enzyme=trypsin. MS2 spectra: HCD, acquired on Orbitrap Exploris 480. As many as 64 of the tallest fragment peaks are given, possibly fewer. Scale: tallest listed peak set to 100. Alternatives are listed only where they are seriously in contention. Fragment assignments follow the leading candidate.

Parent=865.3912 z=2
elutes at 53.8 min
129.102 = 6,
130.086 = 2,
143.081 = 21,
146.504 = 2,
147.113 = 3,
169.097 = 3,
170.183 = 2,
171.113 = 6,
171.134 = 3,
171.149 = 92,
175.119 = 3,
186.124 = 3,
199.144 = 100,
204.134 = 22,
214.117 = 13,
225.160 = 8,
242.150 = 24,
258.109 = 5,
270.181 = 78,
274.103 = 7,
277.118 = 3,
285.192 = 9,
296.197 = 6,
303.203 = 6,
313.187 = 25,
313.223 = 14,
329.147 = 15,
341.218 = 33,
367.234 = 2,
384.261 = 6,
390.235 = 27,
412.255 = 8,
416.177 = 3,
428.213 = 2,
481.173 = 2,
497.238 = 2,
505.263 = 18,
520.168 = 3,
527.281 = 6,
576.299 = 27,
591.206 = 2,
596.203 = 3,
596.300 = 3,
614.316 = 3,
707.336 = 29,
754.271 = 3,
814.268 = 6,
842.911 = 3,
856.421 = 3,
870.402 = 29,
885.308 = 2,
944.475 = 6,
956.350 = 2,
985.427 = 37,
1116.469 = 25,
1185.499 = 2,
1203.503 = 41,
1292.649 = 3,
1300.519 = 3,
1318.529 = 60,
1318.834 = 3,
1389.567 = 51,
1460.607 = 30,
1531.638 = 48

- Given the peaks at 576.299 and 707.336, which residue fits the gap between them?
  A gap of 131.037 fits methionine (M), residue mass 131.040.

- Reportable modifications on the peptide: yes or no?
  No, there is none to report.

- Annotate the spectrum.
  147.113 y1 +K | 204.134 y2 +G | 303.203 y3 +V | 390.235 y4 +S | 505.263 y5 +D | 576.299 y6 +A | 707.336 y7 +M | 870.402 y8 +Y | 985.427 y9 +D | 1116.469 y10 +M | 1203.503 y11 +S | 1318.529 y12 +D | 1389.567 y13 +A | 1460.607 y14 +A | 1531.638 y15 +A | 199.144 b2 +VV | 270.181 b3 +A | 341.218 b4 +A | 412.255 b5 +A | 527.281 b6 +D | 614.316 b7 +S | 129.102 y1-H2O | 130.086 y1-NH3 | 186.124 y2-H2O | 285.192 y3-H2O | 1185.499 y11-H2O | 1300.519 y12-H2O | 596.300 b7-H2O | 171.149 a2 | 313.223 a4 | 384.261 a5 | 143.081 int(AA) | 171.113 int(VA) | 214.117 int(AAA) | 242.150 int(VAA) | 258.109 int(AAD) | 274.103 int(ADS) | 313.187 int(VAAA) | 329.147 int(AAAD) | 481.173 int(DYMA)

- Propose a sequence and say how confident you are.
  VVAAADSMDYMADSVGK - 0.99

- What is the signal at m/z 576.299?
  The identity of the m/z 576.299 peak is y6: the last 6 residues (ADSVGK), charge 1+.